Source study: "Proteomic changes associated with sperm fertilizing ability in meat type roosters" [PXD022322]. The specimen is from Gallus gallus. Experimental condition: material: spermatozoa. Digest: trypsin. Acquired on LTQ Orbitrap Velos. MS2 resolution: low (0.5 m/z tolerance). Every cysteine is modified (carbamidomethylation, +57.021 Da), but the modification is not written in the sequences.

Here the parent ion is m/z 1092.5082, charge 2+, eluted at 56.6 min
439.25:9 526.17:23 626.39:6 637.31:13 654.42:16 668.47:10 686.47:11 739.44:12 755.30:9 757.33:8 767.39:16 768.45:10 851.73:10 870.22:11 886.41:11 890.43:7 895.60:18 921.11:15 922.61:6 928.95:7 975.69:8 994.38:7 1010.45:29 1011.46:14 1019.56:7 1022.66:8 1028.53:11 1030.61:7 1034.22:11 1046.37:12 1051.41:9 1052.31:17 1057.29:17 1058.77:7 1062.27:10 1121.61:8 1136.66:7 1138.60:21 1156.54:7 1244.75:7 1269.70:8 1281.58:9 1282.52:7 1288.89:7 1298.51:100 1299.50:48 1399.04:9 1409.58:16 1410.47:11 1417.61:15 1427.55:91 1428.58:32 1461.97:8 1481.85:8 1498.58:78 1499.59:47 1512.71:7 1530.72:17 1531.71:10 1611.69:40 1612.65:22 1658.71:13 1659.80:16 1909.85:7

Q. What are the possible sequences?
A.
- ITETQLAECQDQLQSYEK (0.99)

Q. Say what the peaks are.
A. 439.25 (y3), 526.17 (y4), 637.31 (y5-17), 654.42 (y5), 668.47 (b6-18), 686.47 (b6), 739.44 (b7-18), 757.33 (b7), 767.39 (y6), 768.45 (y6 M+1), 886.41 (b8), 895.60 (y7), 921.11 (y15^2+), 1010.45 (y8), 1011.46 (y8 M+1), 1028.53 (b9-18), 1046.37 (b9), 1121.61 (y9-17), 1138.60 (y9), 1156.54 (b10-18), 1281.58 (y10-17), 1282.52 (y10-17 M+1), 1298.51 (y10), 1299.50 (y10 M+1), 1409.58 (y11-18), 1410.47 (y11-18 M+1), 1417.61 (b12), 1427.55 (y11), 1428.58 (y11 M+1), 1498.58 (y12), 1499.59 (y12 M+1), 1512.71 (b13-18), 1530.72 (b13), 1531.71 (b13 M+1), 1611.69 (y13), 1612.65 (y13 M+1), 1658.71 (b14), 1659.80 (b14 M+1)

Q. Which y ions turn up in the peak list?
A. y3, y4, y5, y6, y7, y8, y9, y10, y11, y12, y13 and y15.

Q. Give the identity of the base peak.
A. At m/z 1298.51: y10, corresponding to the last 10 residues (CQDQLQSYEK), charge 1+.